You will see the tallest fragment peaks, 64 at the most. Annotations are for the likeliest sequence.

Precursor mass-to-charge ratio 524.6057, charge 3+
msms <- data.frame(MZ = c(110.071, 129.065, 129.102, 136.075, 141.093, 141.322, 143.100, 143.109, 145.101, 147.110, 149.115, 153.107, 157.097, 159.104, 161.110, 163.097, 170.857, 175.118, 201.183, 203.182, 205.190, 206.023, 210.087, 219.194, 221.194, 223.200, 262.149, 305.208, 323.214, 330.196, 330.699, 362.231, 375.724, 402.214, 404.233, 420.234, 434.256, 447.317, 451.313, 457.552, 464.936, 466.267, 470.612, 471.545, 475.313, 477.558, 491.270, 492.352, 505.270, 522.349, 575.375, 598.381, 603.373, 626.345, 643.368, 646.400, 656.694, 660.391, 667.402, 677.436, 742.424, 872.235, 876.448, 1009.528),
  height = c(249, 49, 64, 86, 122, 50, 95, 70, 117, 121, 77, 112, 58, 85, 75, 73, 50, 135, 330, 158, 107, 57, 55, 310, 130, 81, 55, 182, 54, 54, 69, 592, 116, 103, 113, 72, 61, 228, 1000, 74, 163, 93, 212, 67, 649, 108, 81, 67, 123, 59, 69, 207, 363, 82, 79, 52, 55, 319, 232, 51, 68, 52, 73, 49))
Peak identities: 451.313: y1; 598.381: y2; 362.231: b1; 475.313: b2; 603.373: b3; 660.391: b4; 667.402: y3-H3PO4; 643.368: b4-NH3; 876.448: b6-H3PO4; 447.317: a2; 575.375: a3; 305.208: whole tag
Peptide: [iTRAQ8plex]-GLQGM[Oxidation]S[Phospho]FK[iTRAQ8plex]
Est. probability: 0.99
Elemental formula: C52[13C]14H111N16[15N]2O21PS | Monoisotopic mass: 1570.8040 Da | Explained intensity: 44% | Backbone bonds with an ion: 6 of 7 | Protein match: Uncharacterized protein (PHATRDRAFT_11674, B7FWA2) | Residues: 365-372 | Organism: Phaeodactylum tricornutum | Residues whose order the peaks leave open: M5-S6

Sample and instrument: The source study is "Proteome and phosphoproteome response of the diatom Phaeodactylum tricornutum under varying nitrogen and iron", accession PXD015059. Derived from Phaeodactylum tricornutum. Sample conditions: material: cells. The protease here was trypsin. Instrument of acquisition: LTQ Orbitrap Velos.